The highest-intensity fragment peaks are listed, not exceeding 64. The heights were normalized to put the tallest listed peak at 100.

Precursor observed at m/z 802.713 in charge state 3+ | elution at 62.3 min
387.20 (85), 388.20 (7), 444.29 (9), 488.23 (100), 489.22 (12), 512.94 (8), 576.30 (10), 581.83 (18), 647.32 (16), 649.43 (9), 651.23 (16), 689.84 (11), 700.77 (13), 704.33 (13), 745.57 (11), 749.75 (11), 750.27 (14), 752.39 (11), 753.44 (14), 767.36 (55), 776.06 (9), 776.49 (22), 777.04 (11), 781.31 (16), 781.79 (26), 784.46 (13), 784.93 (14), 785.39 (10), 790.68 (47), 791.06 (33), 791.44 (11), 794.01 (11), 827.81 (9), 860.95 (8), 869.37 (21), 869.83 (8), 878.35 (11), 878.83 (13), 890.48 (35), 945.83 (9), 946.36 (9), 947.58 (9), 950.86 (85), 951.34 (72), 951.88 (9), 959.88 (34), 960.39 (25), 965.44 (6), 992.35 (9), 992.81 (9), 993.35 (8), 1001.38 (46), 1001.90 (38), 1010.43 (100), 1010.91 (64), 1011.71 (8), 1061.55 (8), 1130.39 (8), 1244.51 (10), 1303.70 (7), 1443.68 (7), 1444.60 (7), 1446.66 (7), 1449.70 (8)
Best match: [+304.2071]-ATVAGWGNTDTEM[+15.9949]TYTPDR, 99%
PTMs: a TMTpro tag on the N-terminus and oxidation on M13
Calculated monoisotopic mass: 2405.1130 Da
Intensity explained: 51%
Cleavages seen: 13 of 18
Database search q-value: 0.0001
Protein: Secreted trypsin-like serine protease (KY5_4673c, A0A291QDB6)
Organism: Streptomyces formicae
Precursor neutral mass: 2405.117 Da
Stretches of unproven order: A1-T2, D10-T11, E12-M13, P17-R19
Fragment annotation: 387.20 y3 +PDR, 488.23 y4 +T, 651.23 y5 +Y, 752.39 y6 +T, 1244.51 y10, 965.44 y17++, 576.30 b3 +[+304.2071]-ATV, 647.32 b4 +A, 704.33 b5 +G, 890.48 b6 +W, 947.58 b7 +G, 1061.55 b8 +N, 581.83 b9++ +T, 689.84 b11++ +DT, 827.81 b13++ +EM[+15.9949], 878.83 b14++ +T, 959.88 b15++ +Y, 1010.43 b16++ +T, 749.75 y13-H2O++, 745.57 b12-H2O++, 869.37 b14-H2O++, 950.86 b15-H2O++, 1001.38 b16-H2O++, 388.20 y3 isotope, 489.22 y4 isotope

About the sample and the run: The sample under study is from Streptomyces formicae. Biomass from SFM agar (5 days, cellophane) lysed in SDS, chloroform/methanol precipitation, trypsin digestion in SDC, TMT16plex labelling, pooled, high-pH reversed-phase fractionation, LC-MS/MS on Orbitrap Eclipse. Enzymatic digestion was performed using trypsin. The spectra come from Orbitrap Eclipse, and fragmentation was by CID. Fragment masses are of low resolution, good to about 0.5 m/z.